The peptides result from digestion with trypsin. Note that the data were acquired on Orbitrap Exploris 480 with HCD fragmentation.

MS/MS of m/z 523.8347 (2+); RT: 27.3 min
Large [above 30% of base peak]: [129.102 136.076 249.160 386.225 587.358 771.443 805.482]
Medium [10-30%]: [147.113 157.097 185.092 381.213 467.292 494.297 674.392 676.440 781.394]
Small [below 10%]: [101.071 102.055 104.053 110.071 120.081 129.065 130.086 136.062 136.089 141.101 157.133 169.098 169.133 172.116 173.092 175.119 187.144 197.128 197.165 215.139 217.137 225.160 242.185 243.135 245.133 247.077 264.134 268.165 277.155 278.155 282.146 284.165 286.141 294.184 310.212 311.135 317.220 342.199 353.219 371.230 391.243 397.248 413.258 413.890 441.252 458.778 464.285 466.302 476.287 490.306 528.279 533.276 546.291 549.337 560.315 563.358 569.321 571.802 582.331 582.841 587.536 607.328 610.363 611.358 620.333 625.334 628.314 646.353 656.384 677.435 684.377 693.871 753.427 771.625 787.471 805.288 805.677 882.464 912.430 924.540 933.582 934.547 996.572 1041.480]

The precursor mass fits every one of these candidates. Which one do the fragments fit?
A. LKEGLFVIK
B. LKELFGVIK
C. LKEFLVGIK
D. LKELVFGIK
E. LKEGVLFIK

(D)

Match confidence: 99%
Annotated peaks: {"y1-H2O": 129.10, "y7": 805.48, "y8 2+": 467.29, "y1": 147.11, "y6": 676.44, "y4": 464.29, "y8": 933.58, "b2": 242.19, "y8-NH3 2+": 458.78, "y5": 563.36, "imm F": 120.08, "y3": 317.22, "b7": 787.47, "b4-H2O": 466.30, "y1-NH3": 130.09, "b3": 371.23, "b3-H2O": 353.22, "imm E": 102.06, "b2-NH3": 225.16}
Another precursor seems to contribute: LYPSPVLMK, 2+, precursor 524.30. Ions: b2 277.16, y2 278.16, y4 490.31, y5 587.36, y6 674.39, y7 771.44